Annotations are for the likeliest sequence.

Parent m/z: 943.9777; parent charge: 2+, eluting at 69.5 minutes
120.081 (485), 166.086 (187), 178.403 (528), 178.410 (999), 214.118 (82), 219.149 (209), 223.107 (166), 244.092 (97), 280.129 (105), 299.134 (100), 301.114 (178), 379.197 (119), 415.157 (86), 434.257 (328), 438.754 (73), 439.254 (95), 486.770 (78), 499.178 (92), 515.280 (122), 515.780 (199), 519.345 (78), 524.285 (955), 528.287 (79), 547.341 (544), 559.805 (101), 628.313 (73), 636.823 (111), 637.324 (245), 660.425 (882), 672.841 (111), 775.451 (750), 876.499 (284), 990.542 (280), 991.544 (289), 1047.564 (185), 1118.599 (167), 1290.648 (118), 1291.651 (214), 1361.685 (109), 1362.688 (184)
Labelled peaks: {"166.086": "y1 +F", "223.107": "y2 +G", "280.129": "y3 +G", "379.197": "y4 +V", "434.257": "b1 +[TMTpro]-E", "547.341": "b2 +I", "660.425": "b3 +I", "775.451": "b4 +D", "876.499": "b5 +T", "990.542": "b6 +N", "1047.564": "b7 +G", "1118.599": "b8 +A", "1290.648": "b10 +GD", "1361.685": "b11 +A", "519.345": "a2", "214.118": "internal VGG", "244.092": "internal AGD", "301.114": "internal GAGD", "120.081": "imm. F", "991.544": "b6 M+1"}
Best match: [TMTpro]-EIIDTNGAGDAFVGGF (very high, 99%)
Formula: C78[13C]7H128N18[15N]2O28; Theoretical neutral mass: 1885.9382 Da; Error: +1.4 ppm; Bond coverage: 14 of 15; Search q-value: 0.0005; Observed mass: 1885.941 Da; Specificity: one end was not made by the enzyme; Order not shown by the fragments: G9-D10

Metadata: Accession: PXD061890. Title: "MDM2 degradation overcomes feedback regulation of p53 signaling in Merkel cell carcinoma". Sample: Homo sapiens. The proteins had been digested by trypsin. Setup: Orbitrap Fusion Lumos, HCD.